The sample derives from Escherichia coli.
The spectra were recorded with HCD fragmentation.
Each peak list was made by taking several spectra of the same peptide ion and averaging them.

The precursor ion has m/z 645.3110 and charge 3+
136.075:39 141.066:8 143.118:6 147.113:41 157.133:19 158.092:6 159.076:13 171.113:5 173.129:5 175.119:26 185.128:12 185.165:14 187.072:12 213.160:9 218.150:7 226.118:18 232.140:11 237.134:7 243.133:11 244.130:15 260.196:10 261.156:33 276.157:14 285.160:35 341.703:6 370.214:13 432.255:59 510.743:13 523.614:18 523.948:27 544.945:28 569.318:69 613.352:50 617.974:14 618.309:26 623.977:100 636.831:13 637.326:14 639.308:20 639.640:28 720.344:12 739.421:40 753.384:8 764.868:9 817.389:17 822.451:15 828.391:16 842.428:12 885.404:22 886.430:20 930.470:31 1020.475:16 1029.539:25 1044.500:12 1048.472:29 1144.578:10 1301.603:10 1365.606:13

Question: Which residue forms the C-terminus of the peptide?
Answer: Arginine, symbol R.

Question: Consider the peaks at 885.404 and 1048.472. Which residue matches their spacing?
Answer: That is a gap of 163.068, so it matches tyrosine (Y) (residue mass 163.063).

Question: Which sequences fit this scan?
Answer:
  GEDLREQGYM(+15.99)GLHTVGR, secure, 99%

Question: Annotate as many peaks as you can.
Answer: 136.075 Imm-Y; 143.118 int GL-CO; 158.092 y1-NH3; 159.076 a2; 171.113 int GL; 175.119 y1; 187.072 b2; 232.140 y2; 276.157 y5-H2O++; 285.160 y5++; 341.703 y6++; 370.214 y7++; 432.255 y4; 544.945 y14+++; 569.318 y5; 623.977 precursor-CH4SO+++; 639.308 precursor-H2O+++; 639.640 precursor-NH3+++; 739.421 y7; 822.451 y8-CH4SO; 828.391 b7; 885.404 b8; 1020.475 a9; 1048.472 b9; 1301.603 b12-CH4SO; 1365.606 b12